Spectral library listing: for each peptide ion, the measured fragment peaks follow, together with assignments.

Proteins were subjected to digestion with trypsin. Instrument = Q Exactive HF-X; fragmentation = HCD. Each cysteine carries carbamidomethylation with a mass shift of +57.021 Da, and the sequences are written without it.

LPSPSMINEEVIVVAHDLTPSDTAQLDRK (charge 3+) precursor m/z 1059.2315
101.073 5 imm. Q
110.073 3 imm. H
114.060 4
117.726 3
117.763 3
129.104 2 y1-H2O
133.088 24
137.062 2
147.115 3 y1
155.072 3
175.121 6
177.115 6
183.152 9 a2
185.095 6
204.137 5
211.147 9 b2
223.111 4
251.106 4
257.128 7
288.122 3
298.181 9 b3
300.957 2
303.218 7 y2
340.165 2
375.208 3
379.167 6
418.203 2
454.237 2
507.223 5
510.350 3
516.247 2
531.296 6
572.253 2
590.265 10
599.296 3
608.276 8
613.310 2 b6
646.328 5
685.340 4
703.351 12
717.363 10
721.360 3
731.367 2
798.914 3 y14++
830.451 6
831.475 6 y7
832.401 5
834.429 2 y15++
850.404 6
903.481 2
911.991 26
912.492 34
916.478 5 b17++
925.526 2
926.498 4
934.536 19
960.182 7
960.505 18
963.438 8
973.523 3
981.446 8
983.513 7
989.178 2 y27+++
989.518 7 y27+++ iso1
990.214 3
1014.535 2 b19-H2O++
1015.535 4 y9-H2O
1021.546 2
1021.868 11
1023.549 3 b19++
1026.572 100
1037.653 2
1053.562 6 p-NH3+++
1076.523 6
1092.627 4
1094.531 5
1104.610 2
1130.596 12 y10
1138.710 5
1139.661 21
1197.598 3 b11
1225.651 4 y22++
1226.145 7 y22++ iso1
1231.648 5 y11
1270.697 15
1282.191 3 y23++
1282.686 6 y23++ iso1
1344.741 4 y12
1348.192 3
1391.723 3
1399.745 32
1439.755 4 y26++
1440.253 10 y26++ iso1
1459.750 3 y13
1460.763 3 y13 iso1
1483.277 3 y27++
1483.769 10 y27++ iso1
1494.689 3
1512.836 10
1613.881 7
ID confidence: 0.99

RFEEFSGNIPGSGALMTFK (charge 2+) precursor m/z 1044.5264
104.055 3 imm. M
112.056 3
116.055 21
116.070 3
116.111 18
116.167 3
120.055 4
120.083 12 imm. F
129.104 18 y1-H2O
130.088 9 y1-NH3
133.088 13
147.115 23 y1
175.121 4
177.115 3
200.142 3
214.121 3
244.169 5
276.174 4 y2-H2O
277.159 4 y2-NH3
294.185 32 y2
299.140 3 int PGSG
300.917 4
301.117 7
328.171 3
342.182 4
370.176 15 int PGSGA
372.183 4
373.285 7
395.234 34 y3
414.202 14
433.226 7 b3
455.268 4
483.263 10 int PGSGAL
500.244 4
502.330 8
526.277 25 y4
543.247 17
562.270 7 b4
566.835 53
614.307 7
639.364 13 y5
672.292 30
680.824 4 b13-H2O++
689.832 4 b13++
697.341 14
698.355 3
709.336 5 b5
715.343 8
725.349 16 b14++
767.419 7 y7
773.383 4 b15-NH3++
781.894 6 b15++
782.397 7 b15++ iso1
785.379 13
796.370 5 b6
853.399 3 b7
854.455 4 y8
862.433 4
872.521 3
888.932 3 b17-H2O++
889.436 4 b17-NH3++
897.939 4 b17++
898.448 6 b17++ iso1
911.469 5 y9
962.466 4 b18-H2O++
967.442 17 b8
971.471 3 b18++
984.564 3
990.524 7 y10-H2O
1001.565 28
1008.531 68 y10
1022.513 6
1026.530 5
1027.010 6
1027.542 38
1035.523 30 p-H2O++
1036.020 43 p-NH3++
1052.530 37 a9
1063.496 5 b9-NH3
1080.525 100 b9
1109.570 5
1110.095 3
1111.574 5
1121.611 4 y11
1177.591 4 b10
1178.576 3
1206.692 3
1218.723 3
1234.598 4 b11
1321.645 7 b12
1378.668 3 b13
1379.685 4
1449.699 14 b14
1534.783 4 a15
1562.773 14 b15
1665.808 4
1693.817 12 b16
1794.874 10 b17
1941.914 3 b18
1942.944 3
ID confidence: 0.99

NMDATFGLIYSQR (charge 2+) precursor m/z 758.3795
101.073 3 imm. Q
104.055 4 imm. M
110.073 6
112.089 3 imm. R-NH3
115.088 4
120.083 6 imm. F
129.104 8
130.088 5
136.078 37 imm. Y
145.063 5
147.115 13
153.068 3
158.095 3 y1-NH3
169.136 4
170.095 19
175.121 35 y1
183.152 4
184.110 3
186.090 3
197.131 4
198.127 3
199.111 4
199.183 4
201.126 3
211.147 3
215.142 5
218.099 23 a2
226.122 22
227.179 3
229.067 5 b2-NH3
244.133 100
246.094 24 b2
249.163 4
260.201 3
265.122 3
271.180 12
272.128 20
276.160 3
277.157 4
293.116 4
300.915 3
303.180 3 y2
308.203 5
326.213 4
339.207 14
344.095 3 b3-NH3
344.186 5
357.254 27
361.122 15 b3
390.214 9 y3
419.213 3
432.160 6 b4
434.246 7
443.271 5
452.293 5
471.267 13
515.198 3 b5-H2O
527.361 7
532.293 4
533.209 3 b5
549.329 4
553.281 17 y4
573.862 3
576.329 3
580.353 3
584.352 3
604.869 5
610.329 3
622.388 83
628.352 4
645.385 5
664.425 8
666.364 15 y5
671.924 3
672.427 4
712.463 6
716.440 3
717.416 4
730.465 6
740.467 5
741.442 6
774.436 6
779.450 6 y6
792.487 8
830.966 3
836.474 34 y7
887.524 19
905.570 10
945.432 3
948.564 3
983.543 26 y8
1018.655 12
1084.592 20 y9
1097.658 3
1146.720 3
1155.634 14 y10
1158.652 4
1243.769 46
1252.651 3 y11-H2O
1270.659 22 y11
ID confidence: 0.99

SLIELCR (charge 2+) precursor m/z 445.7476
110.073 5
120.083 40
128.109 2
129.068 2
129.104 17
130.088 10
136.078 4
141.104 6
143.119 3
147.115 19
153.104 9
157.136 3
158.095 4 y1-NH3
165.105 3
166.064 3
169.100 8
171.115 3
173.131 96 a2
175.121 15 y1
181.100 5
183.116 2 b2-H2O
185.132 3
185.168 24
187.147 4
196.146 3
197.131 8
199.183 6
200.142 2
201.126 32 b2
213.163 14
214.157 3
215.142 7
218.155 2
227.179 4
234.127 3
240.138 5
242.154 3
243.137 8
244.169 3
246.159 9
249.127 2
251.154 13
258.149 3
259.113 3
260.201 2
262.145 8
269.190 4
275.175 3
276.138 3
278.154 6
282.186 3
284.202 2
294.183 4
310.181 3
314.212 3 b3
318.128 4 y2-NH3
328.134 2
333.181 12
335.154 5 y2
336.718 2
339.168 3
345.221 3
345.688 4 y5++
357.218 7
361.189 5
364.239 9
367.275 17
388.260 4
405.221 3
409.298 53
427.309 100
428.243 5
432.253 13
436.760 9
448.240 26 y3
452.301 3
463.308 2
474.271 3
487.331 3
520.334 3
536.356 4
545.337 11
559.271 4 y4-H2O
573.286 2
577.283 52 y4
591.335 2
600.417 15
603.378 5
616.375 8
621.381 6
632.389 4
649.378 5
678.392 2
690.370 66 y5
699.482 2
704.350 3
711.485 7
713.427 3
777.398 3
817.442 2
ID confidence: 0.98